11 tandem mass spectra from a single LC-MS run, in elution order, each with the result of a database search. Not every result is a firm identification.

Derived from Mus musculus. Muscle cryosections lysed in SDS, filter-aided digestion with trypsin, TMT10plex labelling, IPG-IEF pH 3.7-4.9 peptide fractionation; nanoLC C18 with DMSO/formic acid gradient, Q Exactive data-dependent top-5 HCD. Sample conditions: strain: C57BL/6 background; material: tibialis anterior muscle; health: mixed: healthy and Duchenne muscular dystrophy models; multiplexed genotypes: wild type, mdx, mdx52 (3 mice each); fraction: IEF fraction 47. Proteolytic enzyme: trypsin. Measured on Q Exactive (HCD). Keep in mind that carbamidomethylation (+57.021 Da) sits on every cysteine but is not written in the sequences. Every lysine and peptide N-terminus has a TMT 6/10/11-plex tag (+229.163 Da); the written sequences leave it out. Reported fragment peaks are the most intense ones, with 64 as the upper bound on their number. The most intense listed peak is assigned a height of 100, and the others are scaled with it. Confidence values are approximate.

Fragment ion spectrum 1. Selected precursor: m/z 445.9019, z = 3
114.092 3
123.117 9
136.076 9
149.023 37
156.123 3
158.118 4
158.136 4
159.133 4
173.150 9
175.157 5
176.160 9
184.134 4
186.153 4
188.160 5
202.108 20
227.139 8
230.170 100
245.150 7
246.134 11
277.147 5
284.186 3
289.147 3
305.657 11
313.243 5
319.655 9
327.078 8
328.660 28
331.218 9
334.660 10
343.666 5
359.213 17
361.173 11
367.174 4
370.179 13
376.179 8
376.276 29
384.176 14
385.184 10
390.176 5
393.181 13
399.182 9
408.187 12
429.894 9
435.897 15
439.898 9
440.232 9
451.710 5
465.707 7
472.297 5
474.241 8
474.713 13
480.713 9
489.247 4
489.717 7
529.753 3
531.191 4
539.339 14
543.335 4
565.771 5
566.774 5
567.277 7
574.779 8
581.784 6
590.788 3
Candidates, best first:
  EIASEYK plus a calcium ion in place of two protons (+37.947 Da), site not determined: moderate
Ions assigned: 136.076 -> Imm-Y, 230.170 -> tag ion, 331.218 -> a1, 359.213 -> b1, 376.276 -> y1, 439.898 -> p-H2O+++, 440.232 -> p-H2O+++ 13C, 472.297 -> b2, 489.247 -> y6++, 539.339 -> y2, 543.335 -> b3

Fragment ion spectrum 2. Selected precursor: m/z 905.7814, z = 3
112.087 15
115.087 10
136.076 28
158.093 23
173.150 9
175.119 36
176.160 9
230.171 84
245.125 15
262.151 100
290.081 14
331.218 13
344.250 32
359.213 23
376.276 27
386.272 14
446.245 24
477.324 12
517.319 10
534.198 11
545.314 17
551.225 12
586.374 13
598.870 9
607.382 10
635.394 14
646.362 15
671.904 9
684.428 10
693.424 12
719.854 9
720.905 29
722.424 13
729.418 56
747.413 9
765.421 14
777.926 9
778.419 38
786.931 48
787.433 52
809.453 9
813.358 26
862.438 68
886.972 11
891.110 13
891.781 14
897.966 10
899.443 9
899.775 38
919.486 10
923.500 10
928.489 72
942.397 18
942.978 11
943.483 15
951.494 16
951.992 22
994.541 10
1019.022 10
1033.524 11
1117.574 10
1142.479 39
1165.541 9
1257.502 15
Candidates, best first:
  RTLTVSGLREDDAEEYVCESR with an M+1 precursor: very high
Ions assigned: 112.087 -> Imm-R-NH3, 136.076 -> Imm-Y, 158.093 -> y1-NH3, 175.119 -> y1, 230.171 -> tag ion, 245.125 -> y2-NH3, 262.151 -> y2, 290.081 -> int(CE), 386.272 -> b1, 534.198 -> y4-NH3, 551.225 -> y4, 598.870 -> b9-NH3++, 607.382 -> b9++, 671.904 -> b10++, 684.428 -> b4-NH3, 720.905 -> b11-NH3++, 729.418 -> b11++, 777.926 -> b12-H2O++, 778.419 -> b12-NH3++, 786.931 -> b12++, 787.433 -> b12++ 13C, 813.358 -> y6, 886.972 -> b14++, 899.443 -> p-H2O+++, 899.775 -> p-NH3+++, 942.397 -> y7, 942.978 -> b15-NH3++, 943.483 -> b15-NH3++ 13C, 951.494 -> b15++, 951.992 -> b15++ 13C, 1142.479 -> y9, 1257.502 -> y10

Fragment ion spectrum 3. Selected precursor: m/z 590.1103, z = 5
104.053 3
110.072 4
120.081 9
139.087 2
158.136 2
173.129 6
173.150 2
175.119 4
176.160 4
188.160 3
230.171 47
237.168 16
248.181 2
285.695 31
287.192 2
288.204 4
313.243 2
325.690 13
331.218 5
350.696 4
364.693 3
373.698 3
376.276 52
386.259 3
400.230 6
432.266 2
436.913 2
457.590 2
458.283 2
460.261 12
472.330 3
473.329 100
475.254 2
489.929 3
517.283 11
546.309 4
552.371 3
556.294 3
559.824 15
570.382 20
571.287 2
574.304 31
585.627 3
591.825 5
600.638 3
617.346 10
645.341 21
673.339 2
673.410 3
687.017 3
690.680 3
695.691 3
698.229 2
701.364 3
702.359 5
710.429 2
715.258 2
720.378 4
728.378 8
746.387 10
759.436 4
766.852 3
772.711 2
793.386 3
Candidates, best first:
  TEGGATVTVKDDQVFSMNPPK and a calcium ion in place of two protons (+37.947 Da), position not fixed by the fragments: high
Ions assigned: 104.053 -> Imm-M, 120.081 -> Imm-F, 230.171 -> tag ion, 237.168 -> y2++, 285.695 -> y3++, 331.218 -> b1, 376.276 -> y1, 432.266 -> a2, 460.261 -> b2, 473.329 -> y2, 517.283 -> b3, 546.309 -> a4, 552.371 -> y3-H2O, 556.294 -> b4-H2O, 570.382 -> y3, 574.304 -> b4, 617.346 -> a5, 645.341 -> b5, 673.410 -> int(TVKD), 701.364 -> y14+++, 728.378 -> b6-H2O, 746.387 -> b6, 759.436 -> b11++

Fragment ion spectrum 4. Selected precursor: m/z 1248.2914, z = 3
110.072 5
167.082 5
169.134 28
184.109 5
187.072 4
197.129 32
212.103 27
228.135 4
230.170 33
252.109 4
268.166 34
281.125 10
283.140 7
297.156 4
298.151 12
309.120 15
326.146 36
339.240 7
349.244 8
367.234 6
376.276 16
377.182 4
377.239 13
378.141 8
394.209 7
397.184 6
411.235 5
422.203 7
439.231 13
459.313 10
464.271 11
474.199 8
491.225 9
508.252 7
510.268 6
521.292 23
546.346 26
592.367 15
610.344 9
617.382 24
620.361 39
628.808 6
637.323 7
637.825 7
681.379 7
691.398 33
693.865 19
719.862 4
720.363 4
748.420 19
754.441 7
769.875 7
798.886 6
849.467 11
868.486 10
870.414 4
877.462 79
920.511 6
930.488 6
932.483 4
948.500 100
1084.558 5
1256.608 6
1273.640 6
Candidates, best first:
  FSGVAGEAPNNLSVPVAVGSGPGQGDTDNHASM(+15.99)K with an M+1 precursor: high
Ions assigned: 110.072 -> Imm-H, 169.134 -> int(VP-CO), 184.109 -> int(PN-CO), 187.072 -> int(GE), 197.129 -> int(VP), 212.103 -> int(PN), 228.135 -> int(NL), 230.170 -> tag ion, 252.109 -> int(NH), 268.166 -> int(PVA), 283.140 -> int(APN), 326.146 -> int(PNN), 349.244 -> a1, 367.234 -> int(VPVA), 376.276 -> y1, 377.239 -> b1, 397.184 -> int(APNN), 439.231 -> int(PNNL), 459.313 -> y2-CH4SO, 464.271 -> b2, 521.292 -> b3, 546.346 -> y3-CH4SO, 592.367 -> a4, 610.344 -> y3, 617.382 -> y4-CH4SO, 620.361 -> b4, 681.379 -> y4, 691.398 -> b5, 748.420 -> b6, 754.441 -> y5-CH4SO, 849.467 -> a7, 868.486 -> y6-CH4SO, 877.462 -> b7, 930.488 -> b8-H2O, 932.483 -> y6, 948.500 -> b8, 1084.558 -> y8-CH4SO, 1256.608 -> b11-NH3, 1273.640 -> b11

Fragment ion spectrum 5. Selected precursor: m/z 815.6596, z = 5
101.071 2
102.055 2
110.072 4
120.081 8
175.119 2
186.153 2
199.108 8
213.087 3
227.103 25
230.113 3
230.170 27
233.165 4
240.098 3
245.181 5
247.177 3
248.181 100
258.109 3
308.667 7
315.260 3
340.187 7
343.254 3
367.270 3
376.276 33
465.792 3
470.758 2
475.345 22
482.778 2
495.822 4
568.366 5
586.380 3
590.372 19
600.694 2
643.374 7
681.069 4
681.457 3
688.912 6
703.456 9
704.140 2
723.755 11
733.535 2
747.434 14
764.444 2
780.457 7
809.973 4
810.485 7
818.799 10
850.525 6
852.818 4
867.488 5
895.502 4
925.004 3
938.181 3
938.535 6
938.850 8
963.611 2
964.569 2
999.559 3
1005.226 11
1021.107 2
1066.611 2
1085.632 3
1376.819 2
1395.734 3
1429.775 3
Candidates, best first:
  QGASKPSKPTEEIQAVDTQEAPEIFLDVK with an M+2 precursor: high
Ions assigned: 101.071 -> Imm-Q, 102.055 -> Imm-E, 120.081 -> Imm-F, 230.170 -> tag ion, 340.187 -> int(PEI), 376.276 -> y1, 465.792 -> b5++, 475.345 -> y2, 590.372 -> y3, 643.374 -> b12+++, 681.069 -> b13+++, 703.456 -> y4, 723.755 -> b14+++, 747.434 -> b15+++, 780.457 -> b16+++, 818.799 -> b17+++, 850.525 -> y5, 938.181 -> b20+++, 963.611 -> y6, 1021.107 -> b13++

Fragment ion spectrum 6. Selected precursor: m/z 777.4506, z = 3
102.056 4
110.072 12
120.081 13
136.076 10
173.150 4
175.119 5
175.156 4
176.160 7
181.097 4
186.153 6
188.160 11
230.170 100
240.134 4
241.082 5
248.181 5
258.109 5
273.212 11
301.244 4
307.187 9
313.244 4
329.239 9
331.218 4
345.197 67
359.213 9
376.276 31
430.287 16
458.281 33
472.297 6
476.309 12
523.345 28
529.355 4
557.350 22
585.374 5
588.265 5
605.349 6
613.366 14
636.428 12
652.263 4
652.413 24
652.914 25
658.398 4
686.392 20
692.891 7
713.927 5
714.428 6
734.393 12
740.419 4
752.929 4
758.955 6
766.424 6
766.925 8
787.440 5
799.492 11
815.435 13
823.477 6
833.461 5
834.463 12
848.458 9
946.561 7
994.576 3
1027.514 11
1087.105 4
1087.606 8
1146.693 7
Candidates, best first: not identified

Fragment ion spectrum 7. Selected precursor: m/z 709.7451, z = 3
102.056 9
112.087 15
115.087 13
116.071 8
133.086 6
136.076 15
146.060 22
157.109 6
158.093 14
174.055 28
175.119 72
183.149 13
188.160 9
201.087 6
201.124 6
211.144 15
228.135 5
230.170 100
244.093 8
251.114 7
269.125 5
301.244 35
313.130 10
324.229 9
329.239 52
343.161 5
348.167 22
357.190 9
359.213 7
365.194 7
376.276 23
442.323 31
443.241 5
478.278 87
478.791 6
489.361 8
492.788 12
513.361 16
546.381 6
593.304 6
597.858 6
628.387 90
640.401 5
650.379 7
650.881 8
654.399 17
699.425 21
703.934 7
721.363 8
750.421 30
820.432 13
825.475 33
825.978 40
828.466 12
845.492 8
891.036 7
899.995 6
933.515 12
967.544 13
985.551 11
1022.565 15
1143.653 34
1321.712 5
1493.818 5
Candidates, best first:
  VLADAERPLLVQDLW(+3.99)R: high
Ions assigned: 102.056 -> Imm-E, 112.087 -> Imm-R-NH3, 157.109 -> y1-H2O, 158.093 -> y1-NH3, 175.119 -> y1, 183.149 -> int(PL-CO), 201.087 -> int(AE), 211.144 -> int(PL), 228.135 -> int(VQ), 230.170 -> tag ion, 244.093 -> int(QD), 301.244 -> a1, 324.229 -> int(PLL), 329.239 -> b1, 343.161 -> int(VQD), 348.167 -> y2-NH3, 357.190 -> int(AER), 365.194 -> y2, 442.323 -> b2, 478.278 -> y3, 492.788 -> b7++, 513.361 -> b3, 593.304 -> y4, 597.858 -> b9++, 628.387 -> b4, 650.379 -> y10++, 650.881 -> y10++ 13C, 654.399 -> b10++, 699.425 -> b5, 703.934 -> b11++, 721.363 -> y5, 750.421 -> y12++, 820.432 -> y6, 825.475 -> b13++, 825.978 -> b13++ 13C, 828.466 -> b6, 899.995 -> y15++, 933.515 -> y7, 967.544 -> b7-NH3, 1143.653 -> y9

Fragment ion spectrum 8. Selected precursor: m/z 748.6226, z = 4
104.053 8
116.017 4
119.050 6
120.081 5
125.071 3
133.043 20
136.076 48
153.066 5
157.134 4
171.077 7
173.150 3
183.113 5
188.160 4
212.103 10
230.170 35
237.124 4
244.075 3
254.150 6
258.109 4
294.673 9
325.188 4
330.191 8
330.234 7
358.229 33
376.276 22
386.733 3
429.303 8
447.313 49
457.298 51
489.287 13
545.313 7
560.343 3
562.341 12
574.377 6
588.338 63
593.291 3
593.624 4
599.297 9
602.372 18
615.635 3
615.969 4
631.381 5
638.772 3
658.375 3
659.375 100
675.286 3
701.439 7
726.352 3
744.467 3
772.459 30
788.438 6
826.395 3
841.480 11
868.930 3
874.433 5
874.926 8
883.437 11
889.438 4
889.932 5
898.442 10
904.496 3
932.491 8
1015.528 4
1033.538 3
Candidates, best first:
  QVMALCTYPNLLNSPSFPEDAK and a calcium ion in place of two protons (+37.947 Da), position not fixed by the fragments: high
Ions assigned: 104.053 -> Imm-M, 120.081 -> Imm-F, 133.043 -> Imm-C(cam), 136.076 -> Imm-Y, 212.103 -> int(PN), 230.170 -> tag ion, 325.188 -> int(PNL), 330.234 -> a1, 358.229 -> b1, 376.276 -> y1, 429.303 -> a2, 447.313 -> y2, 457.298 -> b2, 545.313 -> y3-NH3, 560.343 -> a3, 562.341 -> y3, 588.338 -> b3, 631.381 -> a4, 659.375 -> b4, 744.467 -> a5, 772.459 -> b5, 889.438 -> y14-H2O++, 889.932 -> y14-NH3++, 898.442 -> y14++, 904.496 -> a6, 932.491 -> b6, 1015.528 -> b7-H2O, 1033.538 -> b7

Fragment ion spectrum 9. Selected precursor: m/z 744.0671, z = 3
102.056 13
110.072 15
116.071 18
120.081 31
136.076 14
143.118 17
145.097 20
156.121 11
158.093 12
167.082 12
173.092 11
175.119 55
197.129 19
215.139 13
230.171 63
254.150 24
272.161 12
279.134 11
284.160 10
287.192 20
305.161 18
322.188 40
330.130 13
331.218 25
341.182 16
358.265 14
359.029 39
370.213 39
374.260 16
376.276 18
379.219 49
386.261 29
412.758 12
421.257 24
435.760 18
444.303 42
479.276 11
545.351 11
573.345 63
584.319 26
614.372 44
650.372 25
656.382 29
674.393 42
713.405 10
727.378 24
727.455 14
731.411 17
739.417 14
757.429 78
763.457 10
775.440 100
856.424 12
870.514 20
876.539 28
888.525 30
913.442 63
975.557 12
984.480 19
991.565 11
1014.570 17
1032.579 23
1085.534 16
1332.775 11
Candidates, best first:
  TLETTISGLTAGEE(+14.02)YVFR: high
Ions assigned: 102.056 -> Imm-E, 120.081 -> Imm-F, 136.076 -> Imm-Y, 145.097 -> int(TA-CO), 158.093 -> y1-NH3, 173.092 -> int(TA), 175.119 -> y1, 197.129 -> int(TI-H2O), 215.139 -> int(TI), 230.171 -> tag ion, 254.150 -> int(GLT-H2O), 272.161 -> int(GLT), 305.161 -> y2-NH3, 322.188 -> y2, 330.130 -> int(GEE(+14.02)), 331.218 -> b1, 421.257 -> y3, 444.303 -> b2, 545.351 -> a3, 573.345 -> b3, 584.319 -> y4, 656.382 -> b4-H2O, 674.393 -> b4, 727.378 -> y5, 757.429 -> b5-H2O, 775.440 -> b5, 856.424 -> y6, 870.514 -> b6-H2O, 888.525 -> b6, 913.442 -> y7, 975.557 -> b7, 984.480 -> y8, 1014.570 -> b8-H2O, 1032.579 -> b8, 1085.534 -> y9

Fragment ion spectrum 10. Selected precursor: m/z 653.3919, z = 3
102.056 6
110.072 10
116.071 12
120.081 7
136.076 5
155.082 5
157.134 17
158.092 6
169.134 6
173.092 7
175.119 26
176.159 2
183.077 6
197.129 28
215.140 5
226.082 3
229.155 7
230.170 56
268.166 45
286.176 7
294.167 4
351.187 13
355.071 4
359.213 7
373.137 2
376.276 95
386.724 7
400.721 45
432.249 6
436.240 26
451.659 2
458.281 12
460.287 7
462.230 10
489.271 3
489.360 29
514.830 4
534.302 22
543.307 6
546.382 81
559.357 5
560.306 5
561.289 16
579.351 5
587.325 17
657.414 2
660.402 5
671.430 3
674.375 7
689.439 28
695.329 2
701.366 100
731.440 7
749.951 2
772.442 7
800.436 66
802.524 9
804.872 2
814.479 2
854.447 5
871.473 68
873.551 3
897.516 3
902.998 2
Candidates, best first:
  EVENVAITALE(+14.02)GLK: high
Ions assigned: 102.056 -> Imm-E, 155.082 -> int(TA-H2O), 173.092 -> int(TA), 197.129 -> int(IT-H2O), 215.140 -> int(IT), 230.170 -> tag ion, 268.166 -> int(AIT-H2O), 286.176 -> int(AIT), 359.213 -> b1, 376.276 -> y1, 458.281 -> b2, 489.360 -> y2, 546.382 -> y3, 587.325 -> b3, 671.430 -> y4-H2O, 689.439 -> y4, 701.366 -> b4, 772.442 -> a5, 800.436 -> b5, 802.524 -> y5, 854.447 -> b6-NH3, 871.473 -> b6

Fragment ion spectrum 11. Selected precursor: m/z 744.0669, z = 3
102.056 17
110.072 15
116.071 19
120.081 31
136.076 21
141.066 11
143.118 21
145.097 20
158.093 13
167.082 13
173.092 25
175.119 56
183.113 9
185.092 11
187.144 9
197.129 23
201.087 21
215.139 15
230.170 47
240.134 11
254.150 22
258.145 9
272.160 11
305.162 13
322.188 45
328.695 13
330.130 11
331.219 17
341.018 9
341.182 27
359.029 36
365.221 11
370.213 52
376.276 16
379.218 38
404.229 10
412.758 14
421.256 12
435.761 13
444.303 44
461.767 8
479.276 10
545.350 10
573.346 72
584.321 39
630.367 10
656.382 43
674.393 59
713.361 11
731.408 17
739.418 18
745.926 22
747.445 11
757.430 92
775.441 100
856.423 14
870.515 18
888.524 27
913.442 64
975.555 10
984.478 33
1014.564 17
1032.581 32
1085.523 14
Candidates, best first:
  TLETTISGLTAGE(+14.02)EYVFR: high
  TLETTISGLTAGEE(+14.02)YVFR: very low
Ions assigned, assuming the first: 102.056 -> Imm-E, 120.081 -> Imm-F, 136.076 -> Imm-Y, 145.097 -> int(TA-CO), 158.093 -> y1-NH3, 173.092 -> int(TA), 175.119 -> y1, 187.144 -> int(TI-CO), 197.129 -> int(TI-H2O), 201.087 -> int(GE(+14.02)), 215.139 -> int(TI), 230.170 -> tag ion, 240.134 -> int(ISG-H2O), 254.150 -> int(GLT-H2O), 258.145 -> int(ISG), 272.160 -> int(GLT), 305.162 -> y2-NH3, 322.188 -> y2, 330.130 -> int(GE(+14.02)E), 331.219 -> b1, 404.229 -> y3-NH3, 421.256 -> y3, 444.303 -> b2, 545.350 -> a3, 573.346 -> b3, 584.321 -> y4, 656.382 -> b4-H2O, 674.393 -> b4, 713.361 -> y5, 747.445 -> a5, 757.430 -> b5-H2O, 775.441 -> b5, 856.423 -> y6, 870.515 -> b6-H2O, 888.524 -> b6, 913.442 -> y7, 975.555 -> b7, 984.478 -> y8, 1014.564 -> b8-H2O, 1032.581 -> b8, 1085.523 -> y9